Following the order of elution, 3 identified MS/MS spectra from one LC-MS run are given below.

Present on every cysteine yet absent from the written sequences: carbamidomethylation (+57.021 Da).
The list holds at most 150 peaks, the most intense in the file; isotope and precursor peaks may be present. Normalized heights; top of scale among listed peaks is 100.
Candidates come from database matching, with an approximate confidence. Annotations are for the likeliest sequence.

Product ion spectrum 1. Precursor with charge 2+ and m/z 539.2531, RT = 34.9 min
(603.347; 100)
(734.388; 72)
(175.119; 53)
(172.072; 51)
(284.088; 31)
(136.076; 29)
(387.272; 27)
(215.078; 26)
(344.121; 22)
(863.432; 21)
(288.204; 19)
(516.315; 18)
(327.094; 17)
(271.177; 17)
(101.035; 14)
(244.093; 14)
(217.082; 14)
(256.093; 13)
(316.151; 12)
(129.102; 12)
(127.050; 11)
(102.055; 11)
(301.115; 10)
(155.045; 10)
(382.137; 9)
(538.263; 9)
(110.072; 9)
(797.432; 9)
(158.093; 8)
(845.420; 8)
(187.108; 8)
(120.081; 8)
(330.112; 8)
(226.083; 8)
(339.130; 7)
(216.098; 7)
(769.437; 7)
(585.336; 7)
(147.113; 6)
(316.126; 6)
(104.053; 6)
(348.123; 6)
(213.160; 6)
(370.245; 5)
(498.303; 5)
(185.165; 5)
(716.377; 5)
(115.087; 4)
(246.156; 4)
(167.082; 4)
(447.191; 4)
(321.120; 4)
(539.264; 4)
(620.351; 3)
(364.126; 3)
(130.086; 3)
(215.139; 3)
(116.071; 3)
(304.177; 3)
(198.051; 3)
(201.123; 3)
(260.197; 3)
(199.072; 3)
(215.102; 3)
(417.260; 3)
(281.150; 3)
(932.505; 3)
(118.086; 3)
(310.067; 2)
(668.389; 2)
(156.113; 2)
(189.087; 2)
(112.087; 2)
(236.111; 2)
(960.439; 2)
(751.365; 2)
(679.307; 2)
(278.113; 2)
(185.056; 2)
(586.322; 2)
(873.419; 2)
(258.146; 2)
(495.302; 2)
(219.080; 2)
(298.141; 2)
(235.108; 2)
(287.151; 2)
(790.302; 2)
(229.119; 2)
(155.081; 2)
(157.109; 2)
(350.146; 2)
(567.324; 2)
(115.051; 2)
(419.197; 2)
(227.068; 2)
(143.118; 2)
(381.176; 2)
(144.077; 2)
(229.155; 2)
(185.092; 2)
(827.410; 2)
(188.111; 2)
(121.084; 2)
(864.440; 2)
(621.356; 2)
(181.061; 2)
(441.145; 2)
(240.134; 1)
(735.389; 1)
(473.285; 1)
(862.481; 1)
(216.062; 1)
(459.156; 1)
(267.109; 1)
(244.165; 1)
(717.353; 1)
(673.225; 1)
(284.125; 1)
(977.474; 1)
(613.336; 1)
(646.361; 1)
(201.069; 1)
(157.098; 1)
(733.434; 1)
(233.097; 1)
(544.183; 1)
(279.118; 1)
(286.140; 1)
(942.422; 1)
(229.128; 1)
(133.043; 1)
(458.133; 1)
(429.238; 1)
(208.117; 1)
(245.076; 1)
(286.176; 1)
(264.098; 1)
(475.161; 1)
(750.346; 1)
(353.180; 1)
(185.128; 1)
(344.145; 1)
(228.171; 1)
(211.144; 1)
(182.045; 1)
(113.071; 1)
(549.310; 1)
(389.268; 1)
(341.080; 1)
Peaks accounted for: y1 at 175.119, y2 at 288.204, y3 at 387.272, y4 at 516.315, y5 at 603.347, y6 at 734.388, y7 at 863.432, y8 at 977.474, b1 at 101.035, b2 at 215.078, b3 at 344.121, b4 at 475.161, b7 at 790.302, y1-H2O at 157.109, y1-NH3 at 158.093, y2-NH3 at 271.177, y3-NH3 at 370.245, y4-H2O at 498.303, y5-H2O at 585.336, y5-NH3 at 586.322, y6-H2O at 716.377, y7-H2O at 845.420, y8-NH3 at 960.439, b2-NH3 at 198.051, b3-NH3 at 327.094, b4-NH3 at 458.133, b5-H2O at 544.183, b6-H2O at 673.225, a3 at 316.126, internal-VL-CO at 185.165, internal-SE-CO at 189.087, internal-SE-H2O at 199.072, internal-MS-H2O at 201.069, internal-EV-CO at 201.123, internal-VL at 213.160, internal-NE-CO at 216.098, internal-SE at 217.082, internal-MS at 219.080, internal-NE-H2O at 226.083, internal-EV at 229.119, internal-NE at 244.093, internal-SEV-H2O at 298.141, internal-SEV at 316.151, internal-EMS-H2O at 330.112, internal-EMS at 348.123, internal-SEVL at 429.238, internal-MSEV at 447.191, imm E at 102.055, imm M at 104.053, imm R-NH3 at 112.087, y6 13C at 735.389, y7 13C at 864.440
Leading candidate: [Carbamyl]-GNEMSEVLR
Posterior probability: 0.99
Taxon: Homo sapiens; Observed mass: 1076.492 Da; Order not fixed by the main ion series: none

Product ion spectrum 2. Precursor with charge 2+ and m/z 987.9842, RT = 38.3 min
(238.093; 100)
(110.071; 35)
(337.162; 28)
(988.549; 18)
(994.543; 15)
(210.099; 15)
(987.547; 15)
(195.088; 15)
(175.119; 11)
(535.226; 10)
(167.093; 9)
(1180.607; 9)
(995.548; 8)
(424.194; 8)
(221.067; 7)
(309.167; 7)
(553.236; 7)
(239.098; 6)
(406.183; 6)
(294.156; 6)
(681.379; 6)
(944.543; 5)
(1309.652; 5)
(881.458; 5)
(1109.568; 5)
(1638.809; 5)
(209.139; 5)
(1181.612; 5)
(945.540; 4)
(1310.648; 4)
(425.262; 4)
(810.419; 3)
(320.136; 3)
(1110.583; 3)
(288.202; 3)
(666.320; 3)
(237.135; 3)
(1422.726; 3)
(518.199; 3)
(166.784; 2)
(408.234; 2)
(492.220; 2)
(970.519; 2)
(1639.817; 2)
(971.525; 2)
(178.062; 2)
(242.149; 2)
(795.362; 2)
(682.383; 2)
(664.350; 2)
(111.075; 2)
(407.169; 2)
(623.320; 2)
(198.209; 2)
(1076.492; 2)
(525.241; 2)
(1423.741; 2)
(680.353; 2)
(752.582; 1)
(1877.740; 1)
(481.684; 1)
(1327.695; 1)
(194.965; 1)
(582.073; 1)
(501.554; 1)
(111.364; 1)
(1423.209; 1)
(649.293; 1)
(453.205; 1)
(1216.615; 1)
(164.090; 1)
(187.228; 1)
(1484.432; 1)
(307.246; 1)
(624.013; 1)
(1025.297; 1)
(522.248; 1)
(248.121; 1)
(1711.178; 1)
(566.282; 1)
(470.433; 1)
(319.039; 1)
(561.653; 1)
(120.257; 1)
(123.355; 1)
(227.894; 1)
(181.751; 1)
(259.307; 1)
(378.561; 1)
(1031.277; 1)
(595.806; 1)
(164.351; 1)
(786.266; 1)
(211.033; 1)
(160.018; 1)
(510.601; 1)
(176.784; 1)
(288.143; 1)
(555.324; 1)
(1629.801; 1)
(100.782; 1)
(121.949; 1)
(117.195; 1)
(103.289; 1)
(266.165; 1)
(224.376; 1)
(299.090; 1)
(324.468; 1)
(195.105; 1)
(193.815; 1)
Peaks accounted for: y1 at 175.119, y2 at 288.202, y3 at 425.262, y5 at 681.379, y6 at 810.419, y7 at 881.458, y8 at 994.543, y9 at 1109.568, y10 at 1180.607, y11 at 1309.652, y12 at 1422.726, y14 at 1638.809, b2 at 238.093, b3 at 337.162, b4 at 424.194, b5 at 553.236, b6 at 666.320, b7 at 795.362, y3-NH3 at 408.234, y5-NH3 at 664.350, b4-H2O at 406.183, b5-H2O at 535.226, b10-H2O at 1076.492, a2 at 210.099, a3 at 309.167, a5 at 525.241, internal-HV-CO at 209.139, internal-HV at 237.135, imm H at 110.071, imm H 13C at 111.075, b2 13C at 239.098, y5 13C at 682.383, y8 13C at 995.548, y10 13C at 1181.612, y11 13C at 1310.648, y12 13C at 1423.741, y14 13C at 1639.817
Leading candidate: [Carbamyl]-GHVSELEADLAEQQHLR
Posterior probability: 0.99
Taxon: Homo sapiens; Observed mass: 1973.954 Da; Order not fixed by the main ion series: G1-H2

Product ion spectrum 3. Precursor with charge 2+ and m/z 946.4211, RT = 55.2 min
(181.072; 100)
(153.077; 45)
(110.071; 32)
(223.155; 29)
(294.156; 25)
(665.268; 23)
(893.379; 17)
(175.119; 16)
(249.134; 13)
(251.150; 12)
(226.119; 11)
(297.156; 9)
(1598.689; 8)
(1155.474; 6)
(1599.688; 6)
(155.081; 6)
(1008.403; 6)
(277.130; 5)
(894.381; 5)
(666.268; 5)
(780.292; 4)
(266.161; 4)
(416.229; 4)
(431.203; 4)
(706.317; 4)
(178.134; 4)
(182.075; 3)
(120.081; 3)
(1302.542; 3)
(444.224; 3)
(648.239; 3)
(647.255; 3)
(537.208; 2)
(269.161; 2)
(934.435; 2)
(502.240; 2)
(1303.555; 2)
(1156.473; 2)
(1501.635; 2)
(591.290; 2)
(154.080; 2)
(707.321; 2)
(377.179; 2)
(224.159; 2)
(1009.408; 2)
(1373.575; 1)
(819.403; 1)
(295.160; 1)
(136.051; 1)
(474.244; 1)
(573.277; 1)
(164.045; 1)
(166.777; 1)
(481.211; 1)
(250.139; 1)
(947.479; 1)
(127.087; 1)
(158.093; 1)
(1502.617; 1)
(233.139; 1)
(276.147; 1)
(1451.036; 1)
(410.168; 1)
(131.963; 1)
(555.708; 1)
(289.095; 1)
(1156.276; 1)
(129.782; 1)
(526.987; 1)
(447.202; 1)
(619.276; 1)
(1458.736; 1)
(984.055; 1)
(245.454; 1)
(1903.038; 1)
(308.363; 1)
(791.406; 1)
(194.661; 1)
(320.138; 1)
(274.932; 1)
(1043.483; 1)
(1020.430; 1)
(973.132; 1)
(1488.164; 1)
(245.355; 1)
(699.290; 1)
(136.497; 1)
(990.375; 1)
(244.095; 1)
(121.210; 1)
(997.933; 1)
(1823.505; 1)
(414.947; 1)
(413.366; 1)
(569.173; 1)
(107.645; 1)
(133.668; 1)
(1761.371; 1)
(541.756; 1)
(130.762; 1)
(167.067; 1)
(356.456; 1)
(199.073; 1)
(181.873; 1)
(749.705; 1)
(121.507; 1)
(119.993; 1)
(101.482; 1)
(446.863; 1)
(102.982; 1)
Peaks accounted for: y1 at 175.119, y3 at 377.179, y4 at 537.208, y5 at 665.268, y6 at 780.292, y7 at 893.379, y8 at 1008.403, y9 at 1155.474, y10 at 1302.542, y11 at 1373.575, y13 at 1501.635, y14 at 1598.689, b1 at 181.072, b2 at 294.156, y1-NH3 at 158.093, y5-H2O at 647.255, y5-NH3 at 648.239, b2-H2O at 276.147, a1 at 153.077, a2 at 266.161, internal-PG-CO at 127.087, internal-PG at 155.081, internal-PGA at 226.119, internal-DQ at 244.095, internal-QC at 289.095, internal-PGAA at 297.156, internal-FFD at 410.168, internal-PGAAF at 444.224, internal-AFFD at 481.211, internal-PGAAFF at 591.290, imm H at 110.071, imm F at 120.081, a1 13C at 154.080, b1 13C at 182.075, b2 13C at 295.160, y5 13C at 666.268, y7 13C at 894.381, y8 13C at 1009.408, y9 13C at 1156.473, y10 13C at 1303.555, y14 13C at 1599.688
Leading candidate: [Carbamyl]-HIPGAAFFDIDQCSDR
Posterior probability: 0.99
Taxon: Homo sapiens; Observed mass: 1890.828 Da; Order not fixed by the main ion series: G4-A5, S14-D15

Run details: Sample organism: Homo sapiens. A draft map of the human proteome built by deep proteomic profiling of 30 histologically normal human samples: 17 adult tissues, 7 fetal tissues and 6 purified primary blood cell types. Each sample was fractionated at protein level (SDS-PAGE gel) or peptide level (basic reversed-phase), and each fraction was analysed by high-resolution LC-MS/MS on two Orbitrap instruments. Conditions of this sample: clinical group: histologically normal; time: adult; material: monocytes; extract: basic reversed-phase peptide fractionation; method: basic reversed-phase fractionation, LTQ Orbitrap Velos; fraction: 24. The proteins underwent trypsin digestion. MS2 fragmentation method: HCD.